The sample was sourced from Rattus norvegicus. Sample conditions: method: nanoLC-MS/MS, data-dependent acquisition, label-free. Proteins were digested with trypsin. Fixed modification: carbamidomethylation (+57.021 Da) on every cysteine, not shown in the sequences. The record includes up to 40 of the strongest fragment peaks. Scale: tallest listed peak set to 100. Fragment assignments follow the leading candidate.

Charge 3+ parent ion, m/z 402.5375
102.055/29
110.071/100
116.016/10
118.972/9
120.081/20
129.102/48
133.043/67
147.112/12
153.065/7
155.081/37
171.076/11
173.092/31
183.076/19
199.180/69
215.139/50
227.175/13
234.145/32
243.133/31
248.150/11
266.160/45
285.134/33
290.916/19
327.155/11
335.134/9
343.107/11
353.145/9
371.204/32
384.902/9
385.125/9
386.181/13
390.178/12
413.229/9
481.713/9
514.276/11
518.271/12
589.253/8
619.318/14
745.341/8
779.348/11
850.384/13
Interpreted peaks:
  110.071 imm H
  199.180 a2
  133.043 imm C(cam)
  234.145 y2
  371.204 y3
  102.055 imm E
  120.081 imm F
  619.318 y5
  227.175 b2
  386.181 int. TFH
  850.384 y7
  390.178 y6++
  518.271 y4
  779.348 y6
  514.276 int. TFHK
  413.229 int. FHK
Sequences that fit:
1. LLEACTFHKS (very strong, 99%)
Mods: only the fixed ones
Chemical formula: C53H84N14O16S
Calculated mass: 1204.5910 Da
Error: -0.3 ppm
Cleavages seen: 7 of 9
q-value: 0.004
Protein: Serotransferrin (Tf, P12346)
Precursor neutral mass: 1204.591 Da